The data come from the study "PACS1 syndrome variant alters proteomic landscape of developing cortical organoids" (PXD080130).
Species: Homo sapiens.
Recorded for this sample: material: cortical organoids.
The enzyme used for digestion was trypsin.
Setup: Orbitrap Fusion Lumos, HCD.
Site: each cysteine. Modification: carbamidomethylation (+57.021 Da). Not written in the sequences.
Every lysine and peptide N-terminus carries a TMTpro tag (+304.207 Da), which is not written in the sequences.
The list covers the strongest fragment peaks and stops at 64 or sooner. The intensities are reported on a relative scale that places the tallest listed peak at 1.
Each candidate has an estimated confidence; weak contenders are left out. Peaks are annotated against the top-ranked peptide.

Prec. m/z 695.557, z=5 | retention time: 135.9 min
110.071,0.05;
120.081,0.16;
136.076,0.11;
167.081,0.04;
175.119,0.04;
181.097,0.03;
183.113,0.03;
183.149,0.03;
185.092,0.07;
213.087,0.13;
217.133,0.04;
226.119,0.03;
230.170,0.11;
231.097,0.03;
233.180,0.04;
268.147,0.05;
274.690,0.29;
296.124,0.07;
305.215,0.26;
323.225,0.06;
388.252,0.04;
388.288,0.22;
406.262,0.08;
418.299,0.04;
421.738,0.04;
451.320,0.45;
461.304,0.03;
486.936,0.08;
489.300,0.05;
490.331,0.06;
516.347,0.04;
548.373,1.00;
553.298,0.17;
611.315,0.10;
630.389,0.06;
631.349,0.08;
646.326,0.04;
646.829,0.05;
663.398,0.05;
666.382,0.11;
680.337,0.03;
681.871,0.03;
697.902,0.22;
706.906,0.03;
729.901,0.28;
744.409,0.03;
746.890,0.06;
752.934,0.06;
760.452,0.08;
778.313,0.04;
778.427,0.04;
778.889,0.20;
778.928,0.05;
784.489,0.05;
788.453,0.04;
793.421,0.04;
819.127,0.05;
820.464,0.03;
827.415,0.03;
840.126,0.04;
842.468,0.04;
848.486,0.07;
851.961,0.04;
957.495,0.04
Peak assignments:
ion	m/z
y1	451.320
y2	548.373
y2²⁺	274.690
y3	663.398
y4	760.452
y8²⁺	744.409
b1	406.262
b2	553.298
b3	666.382
b10²⁺	778.889
b11²⁺	827.415
y9-H3PO4²⁺	752.934
y10-H3PO4²⁺	788.453
b2-CH4SO	489.300
b5-H3PO4	848.486
b10-H3PO4²⁺	729.901
b11-H3PO4²⁺	778.427
b12-H3PO4²⁺	851.961
int(DP-CO)	185.092
int(DP)	213.087
int(GK)	490.331
int(PERLD)	611.315
F immonium	120.081
intact tag	305.215
b11-H3PO4²⁺ iso1	778.928
Putative IDs:
1) TM[+15.9949]IIS[+79.9663]PERLDPFADGGKT[+79.9663]PDPK, 99%
Monoisotopic mass: 3472.7536 Da
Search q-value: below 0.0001
Species: Homo sapiens
Residues whose order the peaks leave open: I4-D10, F12-D14, G15-T18